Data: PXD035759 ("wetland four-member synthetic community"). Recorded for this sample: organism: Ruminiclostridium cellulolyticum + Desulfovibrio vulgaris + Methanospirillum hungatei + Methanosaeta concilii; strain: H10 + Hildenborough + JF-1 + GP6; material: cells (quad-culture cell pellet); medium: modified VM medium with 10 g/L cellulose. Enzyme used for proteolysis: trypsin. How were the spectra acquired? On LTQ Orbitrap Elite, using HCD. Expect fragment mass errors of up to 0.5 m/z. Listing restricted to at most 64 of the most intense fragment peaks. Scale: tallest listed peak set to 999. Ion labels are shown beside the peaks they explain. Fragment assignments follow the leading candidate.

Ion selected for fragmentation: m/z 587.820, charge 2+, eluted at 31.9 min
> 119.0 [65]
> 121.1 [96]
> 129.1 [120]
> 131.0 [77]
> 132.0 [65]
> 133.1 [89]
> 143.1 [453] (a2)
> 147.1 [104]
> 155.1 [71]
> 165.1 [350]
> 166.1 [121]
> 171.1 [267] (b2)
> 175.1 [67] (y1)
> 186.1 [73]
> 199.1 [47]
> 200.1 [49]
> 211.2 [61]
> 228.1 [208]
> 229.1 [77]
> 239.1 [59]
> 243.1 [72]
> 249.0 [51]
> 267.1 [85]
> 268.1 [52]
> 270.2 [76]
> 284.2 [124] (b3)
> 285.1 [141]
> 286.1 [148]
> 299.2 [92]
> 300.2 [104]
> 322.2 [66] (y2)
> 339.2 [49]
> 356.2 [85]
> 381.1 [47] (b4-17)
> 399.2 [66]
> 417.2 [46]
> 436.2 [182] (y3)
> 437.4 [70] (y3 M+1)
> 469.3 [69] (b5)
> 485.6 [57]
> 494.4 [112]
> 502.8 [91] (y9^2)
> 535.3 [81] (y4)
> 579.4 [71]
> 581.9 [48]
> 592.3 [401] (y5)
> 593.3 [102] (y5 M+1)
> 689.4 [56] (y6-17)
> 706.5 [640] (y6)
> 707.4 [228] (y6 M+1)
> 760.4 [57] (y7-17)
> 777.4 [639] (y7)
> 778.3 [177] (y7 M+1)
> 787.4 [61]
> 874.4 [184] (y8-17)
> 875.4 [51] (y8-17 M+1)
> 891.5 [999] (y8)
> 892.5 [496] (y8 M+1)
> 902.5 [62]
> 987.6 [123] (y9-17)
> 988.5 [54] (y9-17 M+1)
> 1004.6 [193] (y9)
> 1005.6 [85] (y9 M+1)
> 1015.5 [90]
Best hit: GIINANGVNFR (prob. 99%)
Mods: none
Backbone bonds with an ion: 9 of 10
From protein: NLP/P60 protein (Ccel_0747, B8I7W8)
Species: Ruminiclostridium cellulolyticum
Precursor neutral mass: 1173.625 Da